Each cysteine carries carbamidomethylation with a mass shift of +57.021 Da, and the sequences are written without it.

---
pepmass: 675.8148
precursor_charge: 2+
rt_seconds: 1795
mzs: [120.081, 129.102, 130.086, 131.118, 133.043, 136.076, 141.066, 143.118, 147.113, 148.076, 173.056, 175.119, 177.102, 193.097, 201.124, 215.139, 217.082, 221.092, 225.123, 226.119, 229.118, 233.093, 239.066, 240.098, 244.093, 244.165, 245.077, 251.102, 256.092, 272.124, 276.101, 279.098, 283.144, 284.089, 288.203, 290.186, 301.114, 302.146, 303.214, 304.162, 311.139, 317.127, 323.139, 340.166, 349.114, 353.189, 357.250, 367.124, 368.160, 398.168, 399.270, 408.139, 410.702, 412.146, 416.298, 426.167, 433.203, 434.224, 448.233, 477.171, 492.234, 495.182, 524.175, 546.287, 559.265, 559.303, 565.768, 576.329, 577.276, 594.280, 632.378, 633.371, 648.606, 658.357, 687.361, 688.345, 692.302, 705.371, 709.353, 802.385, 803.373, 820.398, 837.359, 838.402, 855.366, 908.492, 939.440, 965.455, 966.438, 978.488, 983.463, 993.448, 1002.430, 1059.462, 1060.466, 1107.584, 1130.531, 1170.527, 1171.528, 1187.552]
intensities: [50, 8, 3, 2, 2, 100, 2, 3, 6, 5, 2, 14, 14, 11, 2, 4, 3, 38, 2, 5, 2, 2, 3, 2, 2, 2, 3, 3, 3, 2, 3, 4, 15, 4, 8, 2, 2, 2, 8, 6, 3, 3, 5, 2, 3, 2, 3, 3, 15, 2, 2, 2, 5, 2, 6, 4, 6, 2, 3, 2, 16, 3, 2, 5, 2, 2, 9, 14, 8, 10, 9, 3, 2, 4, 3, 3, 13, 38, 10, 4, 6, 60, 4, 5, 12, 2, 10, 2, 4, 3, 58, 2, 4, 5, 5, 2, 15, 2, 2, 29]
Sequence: YGFYDECLRK
Estimated probability: 99%
Mods: only the fixed ones
Chemical formula: C61H87N15O18S
Precursor mass error: +5.6 ppm
Explained intensity: 70%
Identified fragments:
m/z 120.081: Imm-F
m/z 129.102: y1-H2O
m/z 130.086: y1-NH3
m/z 133.043: Imm-C(cam)
m/z 136.076: Imm-Y
m/z 147.113: y1
m/z 193.097: a2
m/z 217.082: internal-DE-CO
m/z 221.092: b2
m/z 245.077: internal-DE
m/z 251.102: internal-YD-CO
m/z 279.098: internal-YD
m/z 283.144: internal-FY-CO
m/z 303.214: y2
m/z 311.139: internal-FY
m/z 340.166: a3
m/z 353.189: y5(2+)
m/z 368.160: b3
m/z 399.270: y3-NH3
m/z 408.139: internal-YDE
m/z 410.702: y6(2+)
m/z 416.298: y3
m/z 426.167: internal-FYD
m/z 492.234: y7(2+)
m/z 559.265: internal-ECLR
m/z 559.303: y4-NH3
m/z 565.768: y8(2+)
m/z 576.329: y4
m/z 594.280: y9(2+)
m/z 687.361: y5-H2O
m/z 688.345: y5-NH3
m/z 705.371: y5
m/z 802.385: y6-H2O
m/z 803.373: y6-NH3
m/z 820.398: y6
m/z 965.455: y7-H2O
m/z 966.438: y7-NH3
m/z 983.463: y7
m/z 1130.531: y8
m/z 1170.527: y9-NH3
m/z 1171.528: y9-NH3 iso1
m/z 1187.552: y9

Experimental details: Organism(s): Homo sapiens. Experimental condition: clinical group: histologically normal; time: adult; material: monocytes; extract: basic reversed-phase peptide fractionation; method: basic reversed-phase fractionation, LTQ Orbitrap Elite; fraction: 02. Frag. method: HCD.